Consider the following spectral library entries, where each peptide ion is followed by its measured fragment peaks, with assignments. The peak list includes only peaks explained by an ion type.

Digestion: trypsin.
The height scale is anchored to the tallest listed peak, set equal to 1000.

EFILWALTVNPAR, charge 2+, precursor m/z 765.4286
[
120.081, 609 imm(F);
159.091, 262 imm(W);
173.128, 101 int TV-CO;
175.119, 221 y1;
201.124, 171 int TV;
215.140, 104 int LT;
233.165, 113 int FI-CO;
261.159, 130 int FI;
372.187, 133 b3-H2O;
390.204, 284 b3;
457.252, 189 y4;
556.318, 145 y5;
657.375, 271 y6;
770.452, 493 y7;
841.489, 1000 y8;
1027.567, 970 y9;
1140.654, 461 y10
]
Match probability: 99%

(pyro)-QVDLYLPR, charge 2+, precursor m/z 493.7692
[
136.075, 194 imm(Y);
175.119, 236 y1;
183.113, 186 a2;
201.124, 175 int DL-CO;
211.108, 95 b2;
229.118, 79 int DL;
255.146, 143 y2-NH3;
272.172, 463 y2;
326.134, 142 b3;
385.257, 513 y3;
411.220, 471 a4;
439.213, 296 b4;
548.320, 1000 y4;
661.401, 174 y5;
776.428, 96 y6
]
Match probability: 99%

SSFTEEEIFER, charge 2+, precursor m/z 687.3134
[
120.080, 1000 imm(F);
221.129, 97 int FT-CO;
249.124, 93 int FT;
405.177, 56 b4-H2O;
423.188, 44 b4;
434.203, 48 y3-NH3;
451.231, 202 y3;
564.314, 218 y4;
693.356, 319 y5;
804.389, 70 y6-H2O;
822.398, 619 y6;
933.430, 119 y7-H2O;
951.440, 721 y7;
1034.478, 81 y8-H2O;
1052.488, 920 y8;
1181.540, 47 y9-H2O;
1199.556, 209 y9
]
Match probability: 99%